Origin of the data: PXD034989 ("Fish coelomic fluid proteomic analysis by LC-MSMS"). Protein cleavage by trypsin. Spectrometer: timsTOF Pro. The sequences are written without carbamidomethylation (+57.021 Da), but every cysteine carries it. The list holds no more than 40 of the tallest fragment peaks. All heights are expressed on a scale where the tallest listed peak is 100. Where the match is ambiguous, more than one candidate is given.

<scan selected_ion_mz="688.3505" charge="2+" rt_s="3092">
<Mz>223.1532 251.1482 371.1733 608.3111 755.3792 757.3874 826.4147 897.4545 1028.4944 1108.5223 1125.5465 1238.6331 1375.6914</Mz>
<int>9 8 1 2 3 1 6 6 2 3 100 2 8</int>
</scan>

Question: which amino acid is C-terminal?
Arginine, written R.

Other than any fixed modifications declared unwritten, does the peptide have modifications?
Nope.

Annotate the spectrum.
608.3111 → y5
755.3792 → y6
826.4147 → y7
897.4545 → y8
1028.4944 → y9
1125.5465 → y10
1238.6331 → y11
251.1482 → b2
1108.5223 → y10-NH3
223.1532 → a2
1375.6914 → parent
371.1733 → int. PMAA

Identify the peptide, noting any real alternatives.
HIPMAAFQTGFR (confidence 0.99)

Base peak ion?
The ion y10 gives the peak at m/z 1125.5465; it corresponds to the last 10 residues (PMAAFQTGFR), charge 1+.

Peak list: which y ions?
y5, y6, y7, y8, y9, y10 and y11.

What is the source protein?
Vitellogenin (LOC113039914, A0A6P6J2U4, Carassius auratus), residues 1272 to 1283; it is shared, with other genes numbering 1.

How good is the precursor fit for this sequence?
Calculated m/z: 688.3506; error: -0.2 ppm.